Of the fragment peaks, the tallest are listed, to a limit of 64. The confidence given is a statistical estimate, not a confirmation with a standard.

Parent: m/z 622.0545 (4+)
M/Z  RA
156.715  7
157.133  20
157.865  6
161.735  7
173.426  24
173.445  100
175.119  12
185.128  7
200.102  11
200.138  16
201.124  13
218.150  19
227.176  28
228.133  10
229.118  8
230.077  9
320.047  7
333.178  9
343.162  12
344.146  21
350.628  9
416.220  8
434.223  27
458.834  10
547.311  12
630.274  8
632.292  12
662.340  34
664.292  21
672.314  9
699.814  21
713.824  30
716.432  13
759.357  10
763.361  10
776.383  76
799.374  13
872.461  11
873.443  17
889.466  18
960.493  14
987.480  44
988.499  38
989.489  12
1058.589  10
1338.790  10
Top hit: KM(ox)M(ox)EQQDKFEVVAINDLTDAK (99%)
Modified residues: oxidation on M2 and oxidation on M3
Calculated monoisotopic mass: 2484.1876 Da
Precursor error: +0.5 ppm
Share of listed intensity explained: 39%
Backbone bonds with an ion: 10 of 20
Protein's organism: Clostridioides difficile
Fragment assignments: y7 at 776.383, y6 at 662.340, b11^2+ at 713.824, y4 at 434.223, b10^2+ at 664.292, y2 at 218.150, y8 at 889.466, y2-H2O at 200.138, y9 at 960.493, y2-NH3 at 201.124, IND internal at 343.162, y5 at 547.311, y7-NH3 at 759.357, b12^2+ at 763.361, y3 at 333.178, y4-H2O at 416.220

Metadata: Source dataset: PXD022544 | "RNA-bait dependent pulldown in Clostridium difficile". The sample comes from Clostridioides difficile 630. Sample conditions: strain: 630; material: cell lysate; extract: RNA-bait pull-down eluate (streptavidin beads). The proteins were cleaved with trypsin. Instrument: Orbitrap Fusion (fragmentation by HCD).